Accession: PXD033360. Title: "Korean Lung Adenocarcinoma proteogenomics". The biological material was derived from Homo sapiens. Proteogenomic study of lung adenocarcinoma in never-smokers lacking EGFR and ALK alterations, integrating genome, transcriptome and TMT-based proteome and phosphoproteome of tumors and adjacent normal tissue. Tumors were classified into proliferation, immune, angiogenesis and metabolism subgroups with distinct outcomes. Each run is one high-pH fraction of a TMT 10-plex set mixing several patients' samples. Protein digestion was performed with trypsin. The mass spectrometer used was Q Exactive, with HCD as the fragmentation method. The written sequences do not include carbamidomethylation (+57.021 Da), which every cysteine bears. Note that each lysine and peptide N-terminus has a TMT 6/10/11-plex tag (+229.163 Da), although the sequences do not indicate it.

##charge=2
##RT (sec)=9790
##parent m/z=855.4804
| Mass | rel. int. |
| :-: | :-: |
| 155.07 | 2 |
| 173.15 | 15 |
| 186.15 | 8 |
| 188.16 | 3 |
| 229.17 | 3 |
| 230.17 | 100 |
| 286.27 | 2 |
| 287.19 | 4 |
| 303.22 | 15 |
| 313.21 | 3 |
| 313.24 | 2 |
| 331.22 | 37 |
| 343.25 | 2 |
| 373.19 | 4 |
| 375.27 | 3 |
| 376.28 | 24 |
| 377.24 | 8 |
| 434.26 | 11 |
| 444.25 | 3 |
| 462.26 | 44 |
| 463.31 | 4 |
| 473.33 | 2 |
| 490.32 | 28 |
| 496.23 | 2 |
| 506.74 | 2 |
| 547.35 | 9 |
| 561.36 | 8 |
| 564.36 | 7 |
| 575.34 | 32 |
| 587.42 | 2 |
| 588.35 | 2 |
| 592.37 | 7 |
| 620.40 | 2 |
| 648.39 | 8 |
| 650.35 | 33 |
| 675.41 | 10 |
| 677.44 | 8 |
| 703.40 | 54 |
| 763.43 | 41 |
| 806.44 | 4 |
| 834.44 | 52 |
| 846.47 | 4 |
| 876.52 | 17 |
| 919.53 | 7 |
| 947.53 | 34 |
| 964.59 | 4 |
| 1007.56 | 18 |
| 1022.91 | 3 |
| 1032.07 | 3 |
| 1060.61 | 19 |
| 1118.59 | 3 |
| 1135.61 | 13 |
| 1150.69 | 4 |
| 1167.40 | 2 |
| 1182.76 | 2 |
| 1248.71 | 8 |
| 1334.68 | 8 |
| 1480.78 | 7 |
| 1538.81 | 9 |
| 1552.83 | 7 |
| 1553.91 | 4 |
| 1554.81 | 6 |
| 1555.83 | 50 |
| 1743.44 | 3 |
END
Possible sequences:
- TMLQMILCNK	0.99
PTMs: only the fixed ones
Formula: C68[13C]8H134N16[15N]2O19S3
Theoretical neutral mass: 1708.9444 Da
Explained intensity: 75%
Annotated peaks: y1 +K 376.28, y2 +N 490.32, y3 +C 650.35, y4 +L 763.43, y5 +I 876.52, y6 +M 1007.56, y7 +Q 1135.61, y8 +L 1248.71, b1 +T 331.22, b2 +M 462.26, b3 +L 575.34, b4 +Q 703.40, b5 +M 834.44, b6 +I 947.53, b7 +L 1060.61, b9 +CN 1334.68, y7-NH3 1118.59, b2-H2O 444.25, a1 303.22, a2 434.26, a3 547.35, a4 675.41, a5 806.44, a6 919.53, prec-H2O++ 846.47, internal MLQ 373.19, cleaved tag 230.17
Likely co-fragmented peptide: FLASVSTVLTSK (2+, m/z 856.02): y2 463.31, b3 561.36, y3 564.36, b4 648.39, y4 677.44, y7 964.59, y9 1150.69